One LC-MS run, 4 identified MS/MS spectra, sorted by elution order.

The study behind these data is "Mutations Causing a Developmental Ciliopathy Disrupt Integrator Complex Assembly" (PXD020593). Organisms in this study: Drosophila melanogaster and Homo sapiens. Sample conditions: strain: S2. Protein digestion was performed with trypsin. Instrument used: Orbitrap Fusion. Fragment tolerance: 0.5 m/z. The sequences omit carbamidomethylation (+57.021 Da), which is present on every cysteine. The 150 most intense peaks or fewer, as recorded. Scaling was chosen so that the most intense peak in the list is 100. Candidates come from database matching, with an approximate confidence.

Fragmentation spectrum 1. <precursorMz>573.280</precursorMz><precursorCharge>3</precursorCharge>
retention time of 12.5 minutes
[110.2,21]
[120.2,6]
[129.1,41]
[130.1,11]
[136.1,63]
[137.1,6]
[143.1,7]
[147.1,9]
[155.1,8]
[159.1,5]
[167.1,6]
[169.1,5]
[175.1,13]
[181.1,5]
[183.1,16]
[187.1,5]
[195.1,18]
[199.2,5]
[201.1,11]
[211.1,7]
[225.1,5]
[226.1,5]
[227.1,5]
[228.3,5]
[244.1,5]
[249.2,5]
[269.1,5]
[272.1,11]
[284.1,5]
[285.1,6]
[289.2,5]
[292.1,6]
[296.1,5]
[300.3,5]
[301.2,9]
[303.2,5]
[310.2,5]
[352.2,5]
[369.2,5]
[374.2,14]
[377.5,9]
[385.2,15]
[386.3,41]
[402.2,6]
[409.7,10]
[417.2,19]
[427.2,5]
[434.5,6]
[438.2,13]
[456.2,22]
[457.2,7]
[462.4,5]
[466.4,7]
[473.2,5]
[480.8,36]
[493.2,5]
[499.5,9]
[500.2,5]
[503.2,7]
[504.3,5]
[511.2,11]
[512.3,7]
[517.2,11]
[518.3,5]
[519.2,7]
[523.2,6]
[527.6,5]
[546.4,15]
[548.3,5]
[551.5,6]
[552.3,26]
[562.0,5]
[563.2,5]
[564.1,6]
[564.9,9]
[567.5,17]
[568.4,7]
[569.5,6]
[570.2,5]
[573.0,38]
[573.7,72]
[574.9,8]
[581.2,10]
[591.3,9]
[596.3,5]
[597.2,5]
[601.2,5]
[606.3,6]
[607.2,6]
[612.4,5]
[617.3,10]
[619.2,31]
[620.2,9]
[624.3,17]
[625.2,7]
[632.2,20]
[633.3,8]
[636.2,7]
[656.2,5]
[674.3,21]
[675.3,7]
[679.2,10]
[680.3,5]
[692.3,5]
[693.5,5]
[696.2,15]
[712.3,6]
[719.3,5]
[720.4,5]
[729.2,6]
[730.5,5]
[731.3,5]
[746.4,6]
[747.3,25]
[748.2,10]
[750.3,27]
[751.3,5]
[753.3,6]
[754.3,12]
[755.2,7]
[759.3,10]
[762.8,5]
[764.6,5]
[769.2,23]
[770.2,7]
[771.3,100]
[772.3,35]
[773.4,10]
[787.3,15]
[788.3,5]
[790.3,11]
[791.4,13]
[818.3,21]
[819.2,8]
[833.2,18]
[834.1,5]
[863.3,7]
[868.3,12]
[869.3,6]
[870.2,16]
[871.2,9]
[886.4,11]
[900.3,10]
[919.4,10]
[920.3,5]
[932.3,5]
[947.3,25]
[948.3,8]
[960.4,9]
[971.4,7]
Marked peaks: {"175.1": "y1 +R", "289.2": "y2 +N", "402.2": "y3 +I", "503.2": "y4 +T", "617.3": "y5 +N", "674.3": "y6 +G", "771.3": "y7 +P", "386.3": "y7^2+", "900.3": "y8 +E", "971.4": "y9 +A", "632.2": "y11^2+ +YQ", "272.1": "b2 +RD", "456.2": "b4 +PS", "619.2": "b5 +Y", "747.3": "b6 +Q", "374.2": "b6^2+", "818.3": "b7 +A", "409.7": "b7^2+", "947.3": "b8 +E", "754.3": "y7-NH3", "438.2": "b4-H2O", "601.2": "b5-H2O", "129.1": "a1", "244.1": "a2", "567.5": "p-H2O^3+", "136.1": "immonium Y", "457.2": "b4 isotope", "620.2": "b5 isotope", "748.2": "b6 isotope", "755.2": "y7-NH3 isotope", "819.2": "b7 isotope", "948.3": "b8 isotope"}
Suggested sequence: RDPSYQAEPGNTINR (prob. 0.99)
Chemical formula: C71H112N24O26 | Backbone bonds with an ion: 12 of 14 | Protein match: LD20423p (Dmel\CG9641, Q9VQJ6) | Protein's organism: Drosophila melanogaster

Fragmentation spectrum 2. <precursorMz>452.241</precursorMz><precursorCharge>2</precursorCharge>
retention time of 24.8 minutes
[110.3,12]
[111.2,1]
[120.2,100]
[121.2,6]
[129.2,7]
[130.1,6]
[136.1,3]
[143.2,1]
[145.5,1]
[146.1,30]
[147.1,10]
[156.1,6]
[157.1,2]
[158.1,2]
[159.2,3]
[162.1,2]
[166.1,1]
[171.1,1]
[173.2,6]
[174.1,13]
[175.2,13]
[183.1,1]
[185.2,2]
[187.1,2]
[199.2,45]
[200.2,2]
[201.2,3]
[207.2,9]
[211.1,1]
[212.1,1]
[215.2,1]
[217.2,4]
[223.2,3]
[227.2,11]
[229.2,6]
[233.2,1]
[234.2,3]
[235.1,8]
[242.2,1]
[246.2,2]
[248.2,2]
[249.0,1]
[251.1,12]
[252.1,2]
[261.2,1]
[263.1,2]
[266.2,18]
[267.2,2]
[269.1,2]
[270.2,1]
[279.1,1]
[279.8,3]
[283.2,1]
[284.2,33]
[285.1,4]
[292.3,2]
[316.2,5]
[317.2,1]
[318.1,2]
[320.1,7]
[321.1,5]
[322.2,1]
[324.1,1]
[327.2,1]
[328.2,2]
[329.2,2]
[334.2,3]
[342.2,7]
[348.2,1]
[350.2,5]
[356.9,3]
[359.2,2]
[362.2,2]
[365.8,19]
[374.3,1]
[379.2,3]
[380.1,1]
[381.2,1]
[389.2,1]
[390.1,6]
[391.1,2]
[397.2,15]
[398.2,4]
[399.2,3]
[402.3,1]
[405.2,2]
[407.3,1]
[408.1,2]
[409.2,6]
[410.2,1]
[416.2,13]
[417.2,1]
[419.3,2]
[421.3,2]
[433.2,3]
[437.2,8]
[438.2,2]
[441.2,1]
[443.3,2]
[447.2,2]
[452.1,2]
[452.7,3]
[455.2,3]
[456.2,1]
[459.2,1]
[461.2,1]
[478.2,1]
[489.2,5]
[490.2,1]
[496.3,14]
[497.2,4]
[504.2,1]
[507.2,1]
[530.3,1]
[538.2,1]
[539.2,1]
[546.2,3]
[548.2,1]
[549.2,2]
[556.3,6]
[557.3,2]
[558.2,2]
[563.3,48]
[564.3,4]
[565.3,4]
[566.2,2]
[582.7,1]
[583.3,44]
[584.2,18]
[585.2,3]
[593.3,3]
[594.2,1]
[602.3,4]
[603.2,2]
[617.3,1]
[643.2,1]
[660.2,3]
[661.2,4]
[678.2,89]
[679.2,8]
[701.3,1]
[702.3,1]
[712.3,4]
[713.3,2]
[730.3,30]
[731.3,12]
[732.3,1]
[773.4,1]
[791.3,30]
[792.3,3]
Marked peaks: {"284.2": "y2 +HK", "397.2": "y3 +L", "496.3": "y4 +V", "583.3": "y5 +S", "730.3": "y6 +F", "365.8": "y6^2+", "174.1": "b1 +[Acetyl]-M", "321.1": "b2 +F", "408.1": "b3 +S", "266.2": "y2-H2O", "712.3": "y6-H2O", "390.1": "b3-H2O", "489.2": "b4-H2O", "602.3": "b5-H2O", "146.1": "a1", "120.2": "immonium F", "391.1": "b3-H2O isotope", "398.2": "y3 isotope", "490.2": "b4-H2O isotope", "497.2": "y4 isotope", "584.2": "y5 isotope", "603.2": "b5-H2O isotope", "713.3": "y6-H2O isotope", "731.3": "y6 isotope"}
Suggested sequence: [Acetyl]-MFSVLHK (prob. 0.99)
Chemical formula: C42H66N10O10S | Backbone bonds with an ion: 5 of 6 | Protein match: Uncharacterized protein (Ski8, Q9XZ19) | Protein's organism: Drosophila melanogaster

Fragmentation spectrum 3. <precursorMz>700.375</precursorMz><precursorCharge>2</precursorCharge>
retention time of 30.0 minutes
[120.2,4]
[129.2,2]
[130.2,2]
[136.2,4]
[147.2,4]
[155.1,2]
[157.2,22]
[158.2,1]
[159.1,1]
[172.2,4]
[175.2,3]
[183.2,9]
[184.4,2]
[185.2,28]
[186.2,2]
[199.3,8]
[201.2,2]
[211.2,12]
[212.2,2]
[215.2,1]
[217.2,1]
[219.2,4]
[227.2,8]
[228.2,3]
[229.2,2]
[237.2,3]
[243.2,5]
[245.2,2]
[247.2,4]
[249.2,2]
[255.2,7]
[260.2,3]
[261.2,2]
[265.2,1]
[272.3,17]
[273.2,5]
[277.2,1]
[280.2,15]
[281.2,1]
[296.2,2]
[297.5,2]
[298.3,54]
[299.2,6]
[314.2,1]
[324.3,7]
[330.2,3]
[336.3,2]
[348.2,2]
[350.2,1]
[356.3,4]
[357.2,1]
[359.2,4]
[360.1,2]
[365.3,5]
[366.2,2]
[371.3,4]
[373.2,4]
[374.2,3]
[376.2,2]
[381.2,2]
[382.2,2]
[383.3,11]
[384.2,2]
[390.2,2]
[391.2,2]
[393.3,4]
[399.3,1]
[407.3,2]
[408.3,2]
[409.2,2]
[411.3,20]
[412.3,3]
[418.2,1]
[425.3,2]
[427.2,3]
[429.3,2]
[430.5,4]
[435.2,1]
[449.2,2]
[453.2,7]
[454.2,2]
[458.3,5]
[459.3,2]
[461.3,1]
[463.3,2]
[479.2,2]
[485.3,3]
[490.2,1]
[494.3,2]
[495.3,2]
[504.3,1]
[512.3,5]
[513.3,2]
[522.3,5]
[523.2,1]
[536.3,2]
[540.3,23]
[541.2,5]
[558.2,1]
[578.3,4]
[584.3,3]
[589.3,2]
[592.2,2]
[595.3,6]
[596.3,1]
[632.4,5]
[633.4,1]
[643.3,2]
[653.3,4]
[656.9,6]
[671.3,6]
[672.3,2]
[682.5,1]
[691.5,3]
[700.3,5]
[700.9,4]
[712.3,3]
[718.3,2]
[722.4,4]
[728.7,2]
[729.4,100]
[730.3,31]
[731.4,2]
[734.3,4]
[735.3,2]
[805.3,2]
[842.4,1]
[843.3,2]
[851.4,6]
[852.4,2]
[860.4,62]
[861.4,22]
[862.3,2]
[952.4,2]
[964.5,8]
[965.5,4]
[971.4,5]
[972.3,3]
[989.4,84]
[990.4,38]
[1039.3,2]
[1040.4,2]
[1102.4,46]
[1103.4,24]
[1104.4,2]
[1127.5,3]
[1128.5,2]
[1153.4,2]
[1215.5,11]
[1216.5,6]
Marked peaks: {"175.2": "y1 +R", "272.3": "y2 +P", "371.3": "y3 +V", "485.3": "y4 +N", "632.4": "y5 +F", "729.4": "y6 +P", "860.4": "y7 +M", "989.4": "y8 +E", "1102.4": "y9 +L", "1215.5": "y10 +L", "185.2": "b2 +SP", "298.3": "b3 +L", "411.3": "b4 +L", "540.3": "b5 +E", "671.3": "b6 +M", "255.2": "y2-NH3", "712.3": "y6-NH3", "971.4": "y8-H2O", "280.2": "b3-H2O", "393.3": "b4-H2O", "522.3": "b5-H2O", "653.3": "b6-H2O", "383.3": "a4", "512.3": "a5", "157.2": "a2 or y1-H2O", "412.3": "b4 isotope", "523.2": "b5-H2O isotope", "541.2": "b5 isotope", "633.4": "y5 isotope", "672.3": "b6 isotope", "730.3": "y6 isotope", "861.4": "y7 isotope", "990.4": "y8 isotope", "1103.4": "y9 isotope", "1216.5": "y10 isotope"}
Suggested sequence: SPLLEMPFNVPR (prob. 0.99)
Chemical formula: C64H102N16O17S | Backbone bonds with an ion: 10 of 11 | Protein match: Coilin (coil, A1Z7A8) | Protein's organism: Drosophila melanogaster

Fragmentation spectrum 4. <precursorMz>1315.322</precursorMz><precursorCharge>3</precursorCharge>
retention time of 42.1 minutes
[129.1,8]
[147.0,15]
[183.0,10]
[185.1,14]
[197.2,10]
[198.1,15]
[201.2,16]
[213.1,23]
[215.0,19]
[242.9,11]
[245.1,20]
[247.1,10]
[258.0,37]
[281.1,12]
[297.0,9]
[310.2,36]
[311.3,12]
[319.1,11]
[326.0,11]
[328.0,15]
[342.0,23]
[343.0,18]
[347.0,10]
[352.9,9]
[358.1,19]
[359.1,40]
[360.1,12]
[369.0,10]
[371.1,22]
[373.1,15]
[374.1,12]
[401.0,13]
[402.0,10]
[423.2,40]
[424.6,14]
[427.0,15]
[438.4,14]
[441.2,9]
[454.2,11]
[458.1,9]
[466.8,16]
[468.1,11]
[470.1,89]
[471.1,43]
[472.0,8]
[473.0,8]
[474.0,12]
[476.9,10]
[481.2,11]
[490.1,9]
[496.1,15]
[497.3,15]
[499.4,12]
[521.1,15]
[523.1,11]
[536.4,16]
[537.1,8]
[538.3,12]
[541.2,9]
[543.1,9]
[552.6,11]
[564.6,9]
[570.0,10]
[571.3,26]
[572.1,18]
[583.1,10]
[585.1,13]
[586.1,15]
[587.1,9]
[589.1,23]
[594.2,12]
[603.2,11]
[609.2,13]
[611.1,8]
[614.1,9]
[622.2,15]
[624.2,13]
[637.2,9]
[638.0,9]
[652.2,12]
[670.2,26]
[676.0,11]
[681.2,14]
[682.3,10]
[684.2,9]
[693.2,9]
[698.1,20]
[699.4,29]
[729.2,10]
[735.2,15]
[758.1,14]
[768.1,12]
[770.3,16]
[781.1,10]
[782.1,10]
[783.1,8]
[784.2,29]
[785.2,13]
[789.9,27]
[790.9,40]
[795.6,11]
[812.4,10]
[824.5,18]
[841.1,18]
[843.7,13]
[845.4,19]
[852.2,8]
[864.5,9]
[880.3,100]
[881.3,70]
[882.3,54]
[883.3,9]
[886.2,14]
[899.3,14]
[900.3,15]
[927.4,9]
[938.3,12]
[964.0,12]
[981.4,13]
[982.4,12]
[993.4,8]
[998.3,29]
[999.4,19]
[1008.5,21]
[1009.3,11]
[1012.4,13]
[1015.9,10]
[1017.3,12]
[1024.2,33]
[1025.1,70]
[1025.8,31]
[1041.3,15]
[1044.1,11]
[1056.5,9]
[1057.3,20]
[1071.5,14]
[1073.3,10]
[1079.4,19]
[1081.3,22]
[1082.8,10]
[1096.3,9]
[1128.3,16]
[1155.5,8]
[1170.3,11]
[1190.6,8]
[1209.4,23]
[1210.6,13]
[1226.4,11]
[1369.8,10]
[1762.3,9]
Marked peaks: {"147.0": "y1 +K", "310.2": "y2 +Y", "423.2": "y3 +I", "536.4": "y4 +I", "880.3": "y7 +PCS", "1008.5": "y8 +Q", "1079.4": "y9 +A", "1024.2": "y17^2+", "215.0": "b2 +IT", "328.0": "b3 +L", "585.1": "b6 +ADA", "899.3": "b9 +LSN", "998.3": "b10 +V", "1226.4": "b12 +EV", "981.4": "b10-NH3", "881.3": "y7 isotope", "999.4": "b10 isotope", "1009.3": "y8 isotope"}
Suggested sequence: ITLADALSNVEVLDELSLPDEQPCIEAQPCSIIYK (prob. 0.99)
Chemical formula: C172H279N41O60S2 | Backbone bonds with an ion: 14 of 34